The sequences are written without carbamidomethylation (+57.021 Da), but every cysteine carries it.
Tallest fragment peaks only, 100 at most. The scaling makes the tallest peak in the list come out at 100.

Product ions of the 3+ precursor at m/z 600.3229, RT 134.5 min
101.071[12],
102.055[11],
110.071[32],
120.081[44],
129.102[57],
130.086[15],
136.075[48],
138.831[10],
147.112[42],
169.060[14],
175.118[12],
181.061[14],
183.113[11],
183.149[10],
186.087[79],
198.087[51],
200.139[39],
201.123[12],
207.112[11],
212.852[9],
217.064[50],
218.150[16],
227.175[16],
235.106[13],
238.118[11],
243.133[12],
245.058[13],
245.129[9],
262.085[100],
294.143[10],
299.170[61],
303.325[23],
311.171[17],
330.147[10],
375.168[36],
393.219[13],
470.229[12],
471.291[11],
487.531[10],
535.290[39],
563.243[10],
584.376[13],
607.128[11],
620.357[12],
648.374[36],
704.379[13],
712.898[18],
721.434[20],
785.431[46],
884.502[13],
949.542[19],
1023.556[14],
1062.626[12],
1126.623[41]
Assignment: M[+15.9949]NIGQILEVHLGM[+15.9949]IAK
Posterior probability: 99%
Lower-ranked matches: -
Modifications: oxidation on M1 and oxidation on M13; Calculated monoisotopic mass: 1797.9481 Da; Backbone bonds with an ion: 10 of 15; Neutral mass: 1797.947 Da
Assignments:
- 147.11: y1
- 218.15: y2
- 535.29: y5
- 648.37: y6
- 785.43: y7
- 393.22: y7^2+
- 884.50: y8
- 1126.62: y10
- 620.36: y11^2+
- 712.90: y13^2+
- 262.09: b2
- 375.17: b3
- 129.10: y1-H2O
- 130.09: y1-NH3
- 200.14: y2-H2O
- 201.12: y2-NH3
- 471.29: y5-CH4SO
- 584.38: y6-CH4SO
- 721.43: y7-CH4SO
- 949.54: y9-CH4SO
- 1062.63: y10-CH4SO
- 704.38: y13-NH3^2+
- 198.09: b2-CH4SO
- 245.06: b2-NH3
- 311.17: b3-CH4SO
- 299.17: int(IGQ)
- 101.07: Q immonium
- 102.06: E immonium
- 110.07: H immonium

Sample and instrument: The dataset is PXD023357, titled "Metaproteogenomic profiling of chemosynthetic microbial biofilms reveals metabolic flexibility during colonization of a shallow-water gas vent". Sample conditions: organism: microbial mat metagenome (Epsilon- and Gammaproteobacteria); material: filamentous microbial biofilm; setting: shallow-water marine gas vent, about 3 m depth; extract: total protein, Laemmli buffer and urea, in-gel trypsin digest; method: label-free nanoLC-MS/MS, C18, Q Exactive HF, data-dependent acquisition. Protease used: trypsin.